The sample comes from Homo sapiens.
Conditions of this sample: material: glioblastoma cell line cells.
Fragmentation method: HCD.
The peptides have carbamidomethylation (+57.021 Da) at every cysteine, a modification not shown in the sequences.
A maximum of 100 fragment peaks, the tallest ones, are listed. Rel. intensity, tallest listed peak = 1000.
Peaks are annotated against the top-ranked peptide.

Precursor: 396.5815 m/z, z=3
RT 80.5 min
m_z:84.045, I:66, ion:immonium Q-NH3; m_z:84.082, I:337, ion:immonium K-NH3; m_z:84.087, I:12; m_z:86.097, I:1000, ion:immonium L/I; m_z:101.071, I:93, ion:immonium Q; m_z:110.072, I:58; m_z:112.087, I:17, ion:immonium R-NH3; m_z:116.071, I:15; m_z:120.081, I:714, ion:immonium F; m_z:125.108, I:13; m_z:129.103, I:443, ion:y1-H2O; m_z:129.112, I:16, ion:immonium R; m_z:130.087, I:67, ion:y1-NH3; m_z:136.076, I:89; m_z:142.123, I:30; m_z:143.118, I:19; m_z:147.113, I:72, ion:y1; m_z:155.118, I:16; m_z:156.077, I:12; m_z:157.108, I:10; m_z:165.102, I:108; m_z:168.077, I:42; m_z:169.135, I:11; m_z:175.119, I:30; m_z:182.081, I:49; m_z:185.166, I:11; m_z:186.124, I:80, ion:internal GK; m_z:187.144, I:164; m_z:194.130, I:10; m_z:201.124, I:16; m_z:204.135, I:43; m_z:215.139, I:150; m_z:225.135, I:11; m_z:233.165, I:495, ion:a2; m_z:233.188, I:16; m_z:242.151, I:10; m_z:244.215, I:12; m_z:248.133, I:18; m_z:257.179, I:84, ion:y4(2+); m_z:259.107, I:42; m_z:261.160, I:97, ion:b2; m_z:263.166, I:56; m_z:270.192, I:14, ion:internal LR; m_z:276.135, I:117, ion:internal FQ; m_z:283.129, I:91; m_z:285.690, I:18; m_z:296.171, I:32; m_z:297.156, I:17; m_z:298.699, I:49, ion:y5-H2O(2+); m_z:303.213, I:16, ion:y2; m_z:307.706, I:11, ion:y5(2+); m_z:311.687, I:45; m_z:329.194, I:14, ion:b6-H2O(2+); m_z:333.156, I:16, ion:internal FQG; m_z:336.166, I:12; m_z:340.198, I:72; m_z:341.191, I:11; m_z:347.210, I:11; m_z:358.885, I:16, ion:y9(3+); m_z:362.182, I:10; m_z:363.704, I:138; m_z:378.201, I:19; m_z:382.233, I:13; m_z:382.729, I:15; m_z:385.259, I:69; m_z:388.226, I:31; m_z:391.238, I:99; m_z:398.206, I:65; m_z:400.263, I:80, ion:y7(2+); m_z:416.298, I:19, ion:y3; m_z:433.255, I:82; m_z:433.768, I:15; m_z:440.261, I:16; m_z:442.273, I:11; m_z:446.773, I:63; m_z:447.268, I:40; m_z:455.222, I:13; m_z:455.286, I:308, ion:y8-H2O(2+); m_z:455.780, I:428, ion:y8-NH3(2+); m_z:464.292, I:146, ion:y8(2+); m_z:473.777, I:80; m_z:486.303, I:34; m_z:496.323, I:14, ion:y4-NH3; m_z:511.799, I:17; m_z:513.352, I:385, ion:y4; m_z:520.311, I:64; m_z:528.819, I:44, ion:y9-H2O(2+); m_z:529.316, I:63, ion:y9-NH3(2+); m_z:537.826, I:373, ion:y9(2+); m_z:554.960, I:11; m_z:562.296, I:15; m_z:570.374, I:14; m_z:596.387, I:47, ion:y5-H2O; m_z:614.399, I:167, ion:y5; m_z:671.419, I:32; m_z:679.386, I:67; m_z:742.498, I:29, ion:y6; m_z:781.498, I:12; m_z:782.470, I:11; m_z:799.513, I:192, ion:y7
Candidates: {"LFQGKTPLRK": "near certain, 99%"}
Share of listed intensity explained: 72%; Bond coverage: 9 of 9; Precursor neutral mass: 1186.723 Da